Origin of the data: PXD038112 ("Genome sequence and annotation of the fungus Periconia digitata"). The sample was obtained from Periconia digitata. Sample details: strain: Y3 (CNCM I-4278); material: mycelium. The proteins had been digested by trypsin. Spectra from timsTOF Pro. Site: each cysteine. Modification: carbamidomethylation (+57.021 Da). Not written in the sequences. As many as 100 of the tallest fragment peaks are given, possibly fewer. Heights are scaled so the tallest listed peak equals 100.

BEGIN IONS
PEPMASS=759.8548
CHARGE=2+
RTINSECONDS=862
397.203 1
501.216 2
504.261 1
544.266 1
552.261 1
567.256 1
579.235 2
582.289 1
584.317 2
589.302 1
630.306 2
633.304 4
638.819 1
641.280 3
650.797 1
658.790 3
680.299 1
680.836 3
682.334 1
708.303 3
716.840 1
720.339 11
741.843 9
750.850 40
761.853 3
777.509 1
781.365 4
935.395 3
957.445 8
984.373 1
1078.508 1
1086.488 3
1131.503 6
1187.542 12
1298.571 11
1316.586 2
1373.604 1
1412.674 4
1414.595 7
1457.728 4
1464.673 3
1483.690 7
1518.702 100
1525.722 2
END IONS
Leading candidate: MQKPVPMDQMADK
Conf.: 0.90
Elemental formula: C63H107N17O20S3
Monoisotopic mass: 1517.7040 Da
Matched intensity: 54%
Protein match: 1-phosphatidylinositol-4-phosphate 5-kinase (PDIGIT_LOCUS11575, A0A9W4UPJ3)
Protein's organism: Periconia digitata
Stretches of unproven order: M1-Q2, P4-V5, P6-K13
Explained peaks:
mz,ion
935.395,y8
1131.503,y10
630.306,y11^2
584.317,b5
750.850,precursor-18^2
1518.702,precursor